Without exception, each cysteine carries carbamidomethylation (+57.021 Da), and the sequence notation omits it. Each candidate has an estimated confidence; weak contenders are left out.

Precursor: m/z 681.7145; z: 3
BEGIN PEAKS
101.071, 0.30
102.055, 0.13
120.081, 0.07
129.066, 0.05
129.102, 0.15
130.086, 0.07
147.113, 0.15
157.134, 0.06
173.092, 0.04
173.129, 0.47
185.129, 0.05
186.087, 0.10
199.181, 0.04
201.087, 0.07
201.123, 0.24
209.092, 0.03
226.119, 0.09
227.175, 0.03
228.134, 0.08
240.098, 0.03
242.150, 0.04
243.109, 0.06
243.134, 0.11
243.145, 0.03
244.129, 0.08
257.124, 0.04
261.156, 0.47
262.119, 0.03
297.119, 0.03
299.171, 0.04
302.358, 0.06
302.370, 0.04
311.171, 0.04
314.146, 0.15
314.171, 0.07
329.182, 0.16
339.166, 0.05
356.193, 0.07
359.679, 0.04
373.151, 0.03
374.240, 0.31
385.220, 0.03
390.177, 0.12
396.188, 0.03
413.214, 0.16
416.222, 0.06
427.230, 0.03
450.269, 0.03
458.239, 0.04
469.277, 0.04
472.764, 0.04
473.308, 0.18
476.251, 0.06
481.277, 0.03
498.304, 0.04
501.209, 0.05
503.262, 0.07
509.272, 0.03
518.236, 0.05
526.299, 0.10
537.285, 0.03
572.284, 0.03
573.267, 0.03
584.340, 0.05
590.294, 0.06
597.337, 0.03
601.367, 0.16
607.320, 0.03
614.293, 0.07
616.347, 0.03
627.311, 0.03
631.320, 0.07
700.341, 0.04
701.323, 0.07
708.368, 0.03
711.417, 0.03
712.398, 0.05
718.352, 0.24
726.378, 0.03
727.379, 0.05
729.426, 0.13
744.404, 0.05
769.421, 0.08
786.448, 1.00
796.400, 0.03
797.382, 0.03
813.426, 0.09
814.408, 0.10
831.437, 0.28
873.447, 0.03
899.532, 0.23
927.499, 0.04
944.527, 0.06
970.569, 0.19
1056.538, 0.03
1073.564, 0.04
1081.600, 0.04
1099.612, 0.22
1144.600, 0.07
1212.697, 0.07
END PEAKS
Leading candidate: SLQFNQLIEALGQQVINK (very high)
Calculated mass: 2042.1160 Da; Precursor mass error: +2.8 ppm; Intensity explained: 85%; Backbone bonds with an ion: 16 of 17; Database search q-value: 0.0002; Observed mass: 2042.122 Da; Cleavage: one end was not made by the enzyme; Residues the ladder does not order: S1-L2
Marked peaks:
| m/z | ion |
|---|---|
| 147.11 | y1+ |
| 261.16 | y2+ |
| 374.24 | y3+ |
| 473.31 | y4+ |
| 601.37 | y5+ |
| 729.43 | y6+ |
| 786.45 | y7+ |
| 899.53 | y8+ |
| 450.27 | y8++ |
| 970.57 | y9+ |
| 1099.61 | y10+ |
| 1212.70 | y11+ |
| 201.12 | b2+ |
| 329.18 | b3+ |
| 476.25 | b4+ |
| 590.29 | b5+ |
| 718.35 | b6+ |
| 831.44 | b7+ |
| 944.53 | b8+ |
| 1073.56 | b9+ |
| 1144.60 | b10+ |
| 129.10 | y1-H2O+ |
| 130.09 | y1-NH3+ |
| 243.15 | y2-H2O+ |
| 244.13 | y2-NH3+ |
| 584.34 | y5-NH3+ |
| 712.40 | y6-NH3+ |
| 769.42 | y7-NH3+ |
| 1081.60 | y10-H2O+ |
| 311.17 | b3-H2O+ |
| 458.24 | b4-H2O+ |
| 572.28 | b5-H2O+ |
| 573.27 | b5-NH3+ |
| 700.34 | b6-H2O+ |
| 701.32 | b6-NH3+ |
| 813.43 | b7-H2O+ |
| 814.41 | b7-NH3+ |
| 927.50 | b8-NH3+ |
| 1056.54 | b9-NH3+ |
| 173.13 | a2+ |
| 157.13 | internal AL-CO |
| 173.09 | internal EA-CO |
| 185.13 | internal AL |
| 186.09 | internal GQ |
| 199.18 | internal LI-CO |
| 201.09 | internal EA |
| 227.18 | internal LI |
| 228.13 | internal QV |
| 242.15 | internal LQ |
| 243.11 | internal NQ |
| 243.13 | internal IE |
| 257.12 | internal QQ |
| 262.12 | internal FN |
| 299.17 | internal LGQ |
| 314.15 | internal GQQ |
| 314.17 | internal IEA |
| 356.19 | internal NQL |
| 390.18 | internal QFN |
| 413.21 | internal GQQV |
| 427.23 | internal LGQQ |
| 469.28 | internal NQLI |
| 503.26 | internal LQFN |
| 518.24 | internal QFNQ |
| 101.07 | Q immonium |
| 102.06 | E immonium |
| 120.08 | F immonium |

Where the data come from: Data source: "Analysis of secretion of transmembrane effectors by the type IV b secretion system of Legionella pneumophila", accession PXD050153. In terms of species, the sample is from Legionella pneumophila. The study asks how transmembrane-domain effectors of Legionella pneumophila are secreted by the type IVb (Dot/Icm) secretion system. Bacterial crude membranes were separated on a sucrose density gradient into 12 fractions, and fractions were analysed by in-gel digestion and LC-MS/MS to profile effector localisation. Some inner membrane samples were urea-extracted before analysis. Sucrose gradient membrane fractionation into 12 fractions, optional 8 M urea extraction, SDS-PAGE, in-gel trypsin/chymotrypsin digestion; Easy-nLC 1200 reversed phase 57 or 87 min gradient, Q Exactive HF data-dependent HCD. Protein cleavage by trypsin. Fragmentation was done with HCD.